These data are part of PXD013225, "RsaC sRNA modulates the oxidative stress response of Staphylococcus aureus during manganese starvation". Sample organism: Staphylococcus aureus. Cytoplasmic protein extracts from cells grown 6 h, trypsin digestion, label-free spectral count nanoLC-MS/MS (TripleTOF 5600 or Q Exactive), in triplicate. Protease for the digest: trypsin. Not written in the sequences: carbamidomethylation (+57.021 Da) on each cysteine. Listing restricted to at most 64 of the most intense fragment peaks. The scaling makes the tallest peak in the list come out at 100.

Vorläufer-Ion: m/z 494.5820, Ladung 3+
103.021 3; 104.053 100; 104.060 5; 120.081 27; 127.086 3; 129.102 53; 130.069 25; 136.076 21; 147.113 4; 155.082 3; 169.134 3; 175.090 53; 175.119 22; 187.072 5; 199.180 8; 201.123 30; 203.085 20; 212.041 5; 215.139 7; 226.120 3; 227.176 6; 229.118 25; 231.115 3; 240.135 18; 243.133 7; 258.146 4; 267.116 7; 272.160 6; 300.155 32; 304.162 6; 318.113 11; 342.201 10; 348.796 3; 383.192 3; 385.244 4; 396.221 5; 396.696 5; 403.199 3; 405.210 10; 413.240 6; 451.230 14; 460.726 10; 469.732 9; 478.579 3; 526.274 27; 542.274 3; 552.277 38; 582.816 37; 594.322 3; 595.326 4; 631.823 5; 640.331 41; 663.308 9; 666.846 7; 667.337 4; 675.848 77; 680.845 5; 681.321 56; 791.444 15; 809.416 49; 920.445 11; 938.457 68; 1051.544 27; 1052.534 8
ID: MADLLEKETFER
Estimated confidence: near certain
Precursor mass error: +0.7 ppm | Cleavages seen: 11 of 11 | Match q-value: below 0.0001 | Species: Staphylococcus aureus
Interpreted peaks:
| m/z | ion |
|---|---|
| 175.119 | y1 |
| 304.162 | y2 |
| 451.230 | y3 |
| 226.120 | y3²⁺ |
| 552.277 | y4 |
| 681.321 | y5 |
| 809.416 | y6 |
| 405.210 | y6²⁺ |
| 938.457 | y7 |
| 469.732 | y7²⁺ |
| 1051.544 | y8 |
| 526.274 | y8²⁺ |
| 582.816 | y9²⁺ |
| 640.331 | y10²⁺ |
| 675.848 | y11²⁺ |
| 203.085 | b2 |
| 318.113 | b3 |
| 663.308 | y5-H2O |
| 396.696 | y6-NH3²⁺ |
| 920.445 | y7-H2O |
| 460.726 | y7-H2O²⁺ |
| 631.823 | y10-NH3²⁺ |
| 666.846 | y11-H2O²⁺ |
| 667.337 | y11-NH3²⁺ |
| 175.090 | a2 |
| 187.072 | int(AD) |
| 199.180 | int(LL-CO) |
| 201.123 | int(DL-CO) |
| 215.139 | int(LE-CO) |
| 227.176 | int(LL) |
| 229.118 | int(DL) |
| 240.135 | int(EK-H2O) |
| 243.133 | int(LE) |
| 258.146 | int(EK) |
| 300.155 | int(ADL) |
| 342.201 | int(DLL) |
| 413.240 | int(ADLL) |
| 104.053 | Imm-M |
| 120.081 | Imm-F |